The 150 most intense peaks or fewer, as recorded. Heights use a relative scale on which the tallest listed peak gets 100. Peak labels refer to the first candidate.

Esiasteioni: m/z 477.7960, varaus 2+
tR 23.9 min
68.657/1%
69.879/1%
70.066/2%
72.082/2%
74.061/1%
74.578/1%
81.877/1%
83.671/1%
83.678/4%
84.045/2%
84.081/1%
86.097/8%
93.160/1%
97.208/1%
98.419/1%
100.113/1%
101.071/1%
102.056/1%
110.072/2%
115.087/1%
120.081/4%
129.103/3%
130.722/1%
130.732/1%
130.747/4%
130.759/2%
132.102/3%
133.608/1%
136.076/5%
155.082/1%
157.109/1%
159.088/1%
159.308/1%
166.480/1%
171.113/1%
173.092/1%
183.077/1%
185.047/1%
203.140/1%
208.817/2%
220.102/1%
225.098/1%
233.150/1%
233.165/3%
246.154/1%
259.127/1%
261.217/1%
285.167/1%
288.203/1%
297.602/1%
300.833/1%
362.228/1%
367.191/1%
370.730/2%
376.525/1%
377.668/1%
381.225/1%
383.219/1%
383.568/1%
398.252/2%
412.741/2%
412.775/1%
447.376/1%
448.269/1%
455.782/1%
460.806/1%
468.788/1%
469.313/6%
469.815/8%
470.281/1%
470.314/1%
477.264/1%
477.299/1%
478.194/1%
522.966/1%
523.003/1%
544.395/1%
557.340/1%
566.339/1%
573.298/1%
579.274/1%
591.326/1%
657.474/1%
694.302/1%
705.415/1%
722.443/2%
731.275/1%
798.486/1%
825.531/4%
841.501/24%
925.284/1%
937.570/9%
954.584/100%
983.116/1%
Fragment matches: 132.102 -> y1; 233.150 -> y2; 557.340 -> y5; 798.486 -> y8; 398.252 -> b4; 566.339 -> b6; 722.443 -> b7; 362.228 -> y7-H2O++; 381.225 -> b4-NH3; 705.415 -> b7-NH3; 468.788 -> precursor-H2O++; 954.584 -> precursor; 70.066 -> immonium P; 74.061 -> immonium T; 86.097 -> immonium L/I
Potential peptides: {"RGLAAPRTL": 0.60, "RQLPARTL": 0.10, "other": 0.30}
More than one peptide fits the precursor and some of the fragments.
Observed mass: 953.577 Da

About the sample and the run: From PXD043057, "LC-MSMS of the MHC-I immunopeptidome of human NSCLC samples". The sample material stems from Homo sapiens. Experimental condition: material: lung tumor tissue; clinical group: non-small cell lung carcinoma; extract: MHC class I immunoprecipitation (W6/32), eluted peptides. Was there a digestion step? No, the peptides were measured without protease treatment. The instrument was orbitrap.